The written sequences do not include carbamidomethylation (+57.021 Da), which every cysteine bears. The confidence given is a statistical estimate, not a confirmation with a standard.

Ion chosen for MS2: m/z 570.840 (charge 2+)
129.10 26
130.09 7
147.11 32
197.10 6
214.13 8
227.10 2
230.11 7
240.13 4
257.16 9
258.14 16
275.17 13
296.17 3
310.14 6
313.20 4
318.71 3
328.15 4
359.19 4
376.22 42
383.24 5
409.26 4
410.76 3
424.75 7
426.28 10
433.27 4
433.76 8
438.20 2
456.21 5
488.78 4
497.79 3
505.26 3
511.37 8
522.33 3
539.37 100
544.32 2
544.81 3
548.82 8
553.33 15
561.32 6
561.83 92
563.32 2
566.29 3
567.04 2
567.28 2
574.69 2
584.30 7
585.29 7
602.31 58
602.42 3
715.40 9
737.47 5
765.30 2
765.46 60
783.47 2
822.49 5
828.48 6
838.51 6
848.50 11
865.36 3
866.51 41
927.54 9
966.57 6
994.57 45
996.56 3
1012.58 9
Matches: {"GRVLLPETQK": "very strong, 99%"}
Elemental formula: C50H89N15O15; Monoisotopic mass: 1139.6663 Da; Backbone bonds with an ion: 8 of 9; Neutral mass: 1139.665 Da
Fragment annotation:
y1 147.11
y2 275.17
y3 376.22
y4 505.26
y5 602.31
y6 715.40
y7 828.48
y8 927.54
b2 214.13
b3 313.20
b4 426.28
b5 539.37
b6^2 318.71
b7 765.46
b7^2 383.24
b8 866.51
b8^2 433.76
b9 994.57
b9^2 497.79
y1-H2O 129.10
y1-NH3 130.09
y2-H2O 257.16
y2-NH3 258.14
y3-NH3 359.19
y5-H2O 584.30
y5-NH3 585.29
b2-NH3 197.10
b3-NH3 296.17
b4-NH3 409.26
b5-NH3 522.33
b8-H2O 848.50
b8-H2O^2 424.75
b9-H2O^2 488.78
a5 511.37
a7 737.47
a8 838.51
a9 966.57
precursor-H2O^2 561.83
internal PE 227.10
internal TQ 230.11
internal PET-H2O 310.14
internal PET 328.15
internal PETQ 456.21

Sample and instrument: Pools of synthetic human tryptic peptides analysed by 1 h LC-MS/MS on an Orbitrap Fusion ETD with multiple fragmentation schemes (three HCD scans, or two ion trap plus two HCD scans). Experimental condition: run type: standard. The data were collected using HCD fragmentation. Source: synthetic peptides.